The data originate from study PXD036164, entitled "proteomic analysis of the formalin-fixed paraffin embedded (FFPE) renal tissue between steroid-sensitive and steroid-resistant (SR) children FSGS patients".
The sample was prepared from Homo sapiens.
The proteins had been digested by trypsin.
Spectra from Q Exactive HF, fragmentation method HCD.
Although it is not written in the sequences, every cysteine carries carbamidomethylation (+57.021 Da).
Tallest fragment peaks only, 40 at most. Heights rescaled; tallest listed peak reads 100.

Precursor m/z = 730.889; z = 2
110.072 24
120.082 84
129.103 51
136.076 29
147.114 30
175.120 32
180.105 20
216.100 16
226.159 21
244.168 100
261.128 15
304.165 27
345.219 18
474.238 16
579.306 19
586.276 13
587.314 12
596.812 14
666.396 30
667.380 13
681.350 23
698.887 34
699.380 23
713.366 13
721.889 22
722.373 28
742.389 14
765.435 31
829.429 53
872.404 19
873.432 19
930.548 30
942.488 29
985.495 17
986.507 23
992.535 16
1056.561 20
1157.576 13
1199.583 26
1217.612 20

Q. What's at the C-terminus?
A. Lysine [K].

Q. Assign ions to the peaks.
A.
147.114 → y1 +K
244.168 → y2 +P
345.219 → y3 +T
742.389 → y6 +HM[Oxidation]L
829.429 → y7 +S
1056.561 → y9 +NI
579.306 → y10 2+ +T
681.350 → y12 2+ +GF
304.165 → b3 +VGF
1217.612 → b11
587.314 → y5-H2O
765.435 → y7-CH4SO
1199.583 → b11-H2O
129.103 → a2
698.887 → p-CH4SO 2+
721.889 → p-H2O 2+
722.373 → p-NH3 2+
216.100 → TN internal
261.128 → M[Oxidation]L internal
110.072 → H immonium
120.082 → F immonium

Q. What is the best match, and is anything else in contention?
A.
  VGFTNISHM[Oxidation]LTPK - 0.99

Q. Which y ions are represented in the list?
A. y1, y2, y3, y6, y7, y9, y10 and y12.